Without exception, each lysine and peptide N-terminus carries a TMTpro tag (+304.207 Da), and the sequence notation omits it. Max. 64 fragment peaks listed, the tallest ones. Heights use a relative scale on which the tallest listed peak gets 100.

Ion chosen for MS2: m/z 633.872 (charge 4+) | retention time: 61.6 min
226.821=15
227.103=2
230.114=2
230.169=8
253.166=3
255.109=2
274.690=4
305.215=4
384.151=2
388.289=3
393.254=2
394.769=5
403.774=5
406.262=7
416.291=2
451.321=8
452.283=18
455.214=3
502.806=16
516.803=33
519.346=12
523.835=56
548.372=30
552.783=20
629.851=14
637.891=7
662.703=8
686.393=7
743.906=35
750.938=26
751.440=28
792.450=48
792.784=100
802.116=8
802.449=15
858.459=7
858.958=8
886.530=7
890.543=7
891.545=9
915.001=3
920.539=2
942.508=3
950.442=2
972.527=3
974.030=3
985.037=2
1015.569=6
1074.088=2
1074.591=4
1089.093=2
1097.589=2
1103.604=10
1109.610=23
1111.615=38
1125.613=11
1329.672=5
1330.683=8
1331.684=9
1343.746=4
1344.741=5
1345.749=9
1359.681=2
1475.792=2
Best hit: TIIRDEPELDTQLRPK (99%)
Modified residues: only the fixed ones
Theoretical neutral mass: 2531.4568 Da
Bond coverage: 12 of 15
Order not fixed by the main ion series: I3-R4, P7-E8, T11-Q12
Identified fragments:
226.821=15 unassigned
227.103=2 unassigned
230.114=2 unassigned
230.169=8 unassigned
253.166=3 unassigned
255.109=2 unassigned
274.690=4 y2^2
305.215=4 intact tag
384.151=2 unassigned
388.289=3 unassigned
393.254=2 unassigned
394.769=5 b4^2
403.774=5 unassigned
406.262=7 b1
416.291=2 unassigned
451.321=8 y1
452.283=18 b5^2
455.214=3 int. PELD
502.806=16 unassigned
516.803=33 b6^2
519.346=12 b2
523.835=56 y6^2
548.372=30 y2
552.783=20 unassigned
629.851=14 b8^2
637.891=7 y8^2
662.703=8 unassigned
686.393=7 b9^2
743.906=35 b10^2
750.938=26 y10^2
751.440=28 y10^2+i
792.450=48 unassigned
792.784=100 unassigned
802.116=8 unassigned
802.449=15 unassigned
858.459=7 b12^2
858.958=8 b12^2+i
886.530=7 b5-NH3
890.543=7 unassigned
891.545=9 unassigned
915.001=3 b13^2
920.539=2 unassigned
942.508=3 y13-NH3^2
950.442=2 unassigned
972.527=3 unassigned
974.030=3 unassigned
985.037=2 unassigned
1015.569=6 b6-NH3
1074.088=2 unassigned
1074.591=4 unassigned
1089.093=2 unassigned
1097.589=2 unassigned
1103.604=10 unassigned
1109.610=23 unassigned
1111.615=38 unassigned
1125.613=11 unassigned
1329.672=5 unassigned
1330.683=8 unassigned
1331.684=9 unassigned
1343.746=4 unassigned
1344.741=5 unassigned
1345.749=9 unassigned
1359.681=2 unassigned
1475.792=2 unassigned

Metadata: Proteolysis was carried out with trypsin. For these measurements the instrument was Orbitrap Fusion Lumos.